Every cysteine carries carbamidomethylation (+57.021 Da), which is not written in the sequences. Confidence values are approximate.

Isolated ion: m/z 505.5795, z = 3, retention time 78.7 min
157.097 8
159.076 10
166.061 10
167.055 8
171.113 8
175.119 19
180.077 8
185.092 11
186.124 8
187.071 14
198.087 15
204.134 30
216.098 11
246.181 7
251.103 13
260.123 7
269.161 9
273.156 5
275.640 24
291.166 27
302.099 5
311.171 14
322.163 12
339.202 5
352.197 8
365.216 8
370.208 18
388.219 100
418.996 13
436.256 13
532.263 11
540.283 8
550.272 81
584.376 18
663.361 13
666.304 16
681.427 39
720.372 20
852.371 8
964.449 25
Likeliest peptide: [+27.9949]-HRLDLGEDYPSGK
Est. probability: 90%
Modifications: formylation on the N-terminus
Calculated mass: 1513.7161 Da
Bond coverage: 10 of 12
Measured neutral mass: 1513.717 Da
Interpreted peaks:
| m/z | ion |
|---|---|
| 388.219 | y4 |
| 550.272 | b4 |
| 204.134 | y2 |
| 291.166 | y3 |
| 964.449 | b8 |
| 275.640 | b4(2+) |
| 720.372 | b6 |
| 370.208 | y4-18 |
| 666.304 | y6 |
| 187.071 | internal GE |
| 663.361 | b5 |
| 322.163 | b2 |
| 532.263 | b4-18 |
| 185.092 | internal PS |
| 159.076 | internal GE-28 |
| 166.061 | b1 |
| 157.097 | internal PS-28 |
| 186.124 | y2-18 |
| 852.371 | y8 |
| 171.113 | internal LG |
| 302.099 | internal GED |
| 273.156 | y3-18 |

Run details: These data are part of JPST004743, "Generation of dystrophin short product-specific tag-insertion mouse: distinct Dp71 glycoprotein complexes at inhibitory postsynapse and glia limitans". The sample is from Mus musculus. Enzyme: trypsin. MS2 spectra: HCD, acquired on Q Exactive.